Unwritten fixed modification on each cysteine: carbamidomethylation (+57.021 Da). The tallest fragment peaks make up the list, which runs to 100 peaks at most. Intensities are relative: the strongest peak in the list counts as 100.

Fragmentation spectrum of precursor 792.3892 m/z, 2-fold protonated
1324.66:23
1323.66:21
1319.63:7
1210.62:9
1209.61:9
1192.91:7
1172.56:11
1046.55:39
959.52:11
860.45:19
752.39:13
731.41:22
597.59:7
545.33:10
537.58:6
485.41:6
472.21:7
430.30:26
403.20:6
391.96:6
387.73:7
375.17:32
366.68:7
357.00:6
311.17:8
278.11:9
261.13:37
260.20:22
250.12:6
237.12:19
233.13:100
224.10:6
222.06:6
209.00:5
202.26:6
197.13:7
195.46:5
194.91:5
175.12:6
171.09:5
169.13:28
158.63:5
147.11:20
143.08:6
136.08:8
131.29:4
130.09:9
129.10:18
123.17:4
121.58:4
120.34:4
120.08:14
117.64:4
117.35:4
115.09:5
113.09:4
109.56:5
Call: M(ox)INYSVEWDGILK
How sure: firm
Runners-up: none close
Formula: C72H110N16O22S
Calculated mass: 1582.7701 Da
Error: -4.0 ppm
Bonds covered: 10 of 12
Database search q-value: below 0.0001
Protein match: Nuclease (nucD, A0A140JTF3)
Protein positions: 136-148
Taxon: Prevotella intermedia
Order not shown by the fragments: M1-I2, G10-I11
Fragment matches: 147.11 is y(1) | 260.20 is y(2) | 430.30 is y(4) | 545.33 is y(5) | 731.41 is y(6) | 860.45 is y(7) | 959.52 is y(8) | 1046.55 is y(9) | 1209.61 is y(10) | 1323.66 is y(11) | 261.13 is b(2) | 375.17 is b(3) | 129.10 is y(1)-H2O | 130.09 is y(1)-NH3 | 197.13 is b(2)-CH4SO | 311.17 is b(3)-CH4SO | 233.13 is a(2) | 250.12 is internal-NY-CO | 278.11 is internal-NY | 136.08 is imm(Y) | 1324.66 is y(11) isotope

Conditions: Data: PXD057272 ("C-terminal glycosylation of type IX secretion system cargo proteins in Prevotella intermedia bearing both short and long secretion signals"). Organism(s): Prevotella intermedia ATCC 25611 = DSM 20706. Sample details: strain: ATCC 25611; medium: brain-heart infusion and tryptic soy broth with hemin, vitamin K and cysteine; time: 24 h growth. The enzyme used for digestion was trypsin. Spectra from Orbitrap Fusion Lumos.